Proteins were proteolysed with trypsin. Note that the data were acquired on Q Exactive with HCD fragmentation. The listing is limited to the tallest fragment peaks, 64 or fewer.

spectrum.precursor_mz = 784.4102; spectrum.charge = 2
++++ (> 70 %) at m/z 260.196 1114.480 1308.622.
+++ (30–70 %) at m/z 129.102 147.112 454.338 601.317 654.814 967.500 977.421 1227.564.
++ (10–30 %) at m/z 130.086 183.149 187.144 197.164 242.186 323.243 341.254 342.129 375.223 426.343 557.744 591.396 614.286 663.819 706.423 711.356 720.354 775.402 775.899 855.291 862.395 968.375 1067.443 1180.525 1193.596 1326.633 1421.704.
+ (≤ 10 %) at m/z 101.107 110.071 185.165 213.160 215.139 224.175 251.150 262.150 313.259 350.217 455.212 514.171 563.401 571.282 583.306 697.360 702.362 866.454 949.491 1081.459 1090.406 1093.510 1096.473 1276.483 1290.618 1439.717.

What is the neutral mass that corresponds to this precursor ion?
With 1.00728 as the proton mass, (m/z − 1.00728) × 2 = 1566.806 Da.

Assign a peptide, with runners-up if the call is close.
* KLVIHDC(+57.02)TPEDIK (prob. 0.99)

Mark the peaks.
101.11 a1+, 110.07 immonium H, 129.10 y1-H2O+, 130.09 y1-NH3+, 147.11 y1+, 185.17 internal-LV-CO, 213.16 internal-LV, 224.18 b2-H2O+, 242.19 b2+, 251.15 internal-IH, 260.20 y2+, 313.26 a3+, 323.24 b3-H2O+, 341.25 b3+, 342.13 internal-PED, 350.22 internal-VIH, 375.22 y3+, 426.34 a4+, 454.34 b4+, 455.21 internal-PEDI, 514.17 internal-HDC(+57.02)T, 557.74 y9++, 563.40 a5+, 583.31 y5-H2O+, 591.40 b5+, 601.32 y5+, 614.29 y10++, 654.81 b11++, 663.82 y11++, 702.36 y6+, 706.42 b6+, 711.36 b12++, 775.40 prec-H2O++, 775.90 prec-NH3++, 862.40 y7+, 866.45 b7+, 949.49 b8-H2O+, 967.50 b8+, 977.42 y8+, 1096.47 y9-H2O+, 1114.48 y9+, 1193.60 b10+, 1227.56 y10+, 1290.62 b11-H2O+, 1308.62 b11+, 1326.63 y11+, 1421.70 b12+, 1439.72 y12+

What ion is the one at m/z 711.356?
The peak at m/z 711.356 is b12++: the first 12 residues (KLVIHDCTPEDI), charge 2+.

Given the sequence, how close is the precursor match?
Compared with the calculated m/z (784.4111), the error amounts to -1.1 ppm.

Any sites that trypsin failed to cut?
1 skipped, after K1.

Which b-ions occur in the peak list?
b2, b3, b4, b5, b6, b7, b8, b10, b11 and b12.